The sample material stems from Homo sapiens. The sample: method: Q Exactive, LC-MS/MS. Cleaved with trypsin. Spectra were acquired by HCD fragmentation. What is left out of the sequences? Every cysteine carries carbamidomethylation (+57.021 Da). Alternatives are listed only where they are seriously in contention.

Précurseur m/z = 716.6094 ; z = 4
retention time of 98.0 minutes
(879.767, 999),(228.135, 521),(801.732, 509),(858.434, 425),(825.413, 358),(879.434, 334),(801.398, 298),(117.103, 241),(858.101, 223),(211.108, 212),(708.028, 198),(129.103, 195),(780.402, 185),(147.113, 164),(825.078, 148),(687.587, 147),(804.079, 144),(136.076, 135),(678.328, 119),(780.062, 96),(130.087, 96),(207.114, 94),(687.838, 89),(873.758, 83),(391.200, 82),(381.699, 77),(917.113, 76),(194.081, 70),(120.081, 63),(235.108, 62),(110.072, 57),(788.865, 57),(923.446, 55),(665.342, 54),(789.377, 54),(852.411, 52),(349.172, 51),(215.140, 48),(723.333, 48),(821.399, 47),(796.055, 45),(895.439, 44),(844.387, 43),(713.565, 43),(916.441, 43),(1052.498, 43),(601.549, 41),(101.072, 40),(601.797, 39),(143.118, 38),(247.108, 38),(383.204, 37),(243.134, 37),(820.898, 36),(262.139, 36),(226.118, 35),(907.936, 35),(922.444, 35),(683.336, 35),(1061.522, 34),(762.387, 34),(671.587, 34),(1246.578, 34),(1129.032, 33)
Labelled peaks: {"y1": 147.113, "y2": 262.139, "y3": 349.172, "y14²⁺": 820.898, "y21³⁺": 801.398, "y22³⁺": 825.078, "y23³⁺": 879.434, "b2": 228.135, "b3": 391.200, "y1-H2O": 129.103, "y1-NH3": 130.087, "b2-NH3": 211.108, "internal PER": 383.204, "immonium Q": 101.072, "immonium F": 120.081, "immonium Y": 136.076, "y21³⁺ isotope": 801.732, "y14²⁺ isotope": 821.399, "y22³⁺ isotope": 825.413, "y23³⁺ isotope": 879.767}
Match: VQYAPERPGPQPTAETTRQFLM[Oxidation]SDK 0.90
Elemental formula: C124H195N35O41S
Precursor error: +4.0 ppm
Bond coverage: 7 of 24
Protein's organism: Homo sapiens
Neutral mass: 2862.408 Da
Stretches of unproven order: V1-Q2, P5-Q11, P12-M22